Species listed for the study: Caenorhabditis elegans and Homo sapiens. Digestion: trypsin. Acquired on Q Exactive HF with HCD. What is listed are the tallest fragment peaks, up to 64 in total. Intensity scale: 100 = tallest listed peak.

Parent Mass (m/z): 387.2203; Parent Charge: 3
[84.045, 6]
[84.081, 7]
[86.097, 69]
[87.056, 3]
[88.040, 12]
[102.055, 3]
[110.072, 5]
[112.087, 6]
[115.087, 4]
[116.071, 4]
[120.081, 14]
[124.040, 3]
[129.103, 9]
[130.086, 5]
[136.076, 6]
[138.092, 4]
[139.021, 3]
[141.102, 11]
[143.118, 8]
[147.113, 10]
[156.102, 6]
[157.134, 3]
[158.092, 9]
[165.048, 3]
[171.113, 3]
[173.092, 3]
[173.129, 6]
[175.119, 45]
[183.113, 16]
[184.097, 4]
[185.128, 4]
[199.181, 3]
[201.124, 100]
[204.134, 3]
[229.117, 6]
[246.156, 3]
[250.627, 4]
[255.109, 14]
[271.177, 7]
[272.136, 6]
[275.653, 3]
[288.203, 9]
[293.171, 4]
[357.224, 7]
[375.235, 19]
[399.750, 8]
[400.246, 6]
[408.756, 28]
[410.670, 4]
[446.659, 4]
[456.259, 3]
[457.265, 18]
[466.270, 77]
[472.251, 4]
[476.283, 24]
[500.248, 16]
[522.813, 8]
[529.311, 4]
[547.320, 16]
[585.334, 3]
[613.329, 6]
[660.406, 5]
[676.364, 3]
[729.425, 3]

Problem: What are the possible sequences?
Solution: DLDRIATSLR (0.99)

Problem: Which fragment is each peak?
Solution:
  175.119 y1
  288.203 y2
  375.235 y3
  476.283 y4
  547.320 y5
  660.406 y6
  408.756 y7^2
  466.270 y8^2
  522.813 y9^2
  229.117 b2
  500.248 b4
  250.627 b4^2
  613.329 b5
  158.092 y1-NH3
  271.177 y2-NH3
  357.224 y3-H2O
  529.311 y5-H2O
  399.750 y7-H2O^2
  400.246 y7-NH3^2
  457.265 y8-H2O^2
  88.040 a1
  201.124 a2
  472.251 a4
  585.334 a5
  157.134 int. IA-CO
  173.092 int. AT
  185.128 int. IA
  272.136 int. DR
  456.259 int. DRIA
  86.097 imm L/I
  112.087 imm R-NH3

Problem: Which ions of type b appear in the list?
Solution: b2, b4 and b5.

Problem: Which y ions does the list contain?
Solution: y1, y2, y3, y4, y5, y6, y7, y8 and y9.

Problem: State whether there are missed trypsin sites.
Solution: 1 skipped, after R4.

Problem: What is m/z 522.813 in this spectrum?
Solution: It is y9^2 at m/z 522.813: the last 9 residues (LDRIATSLR), charge 2+.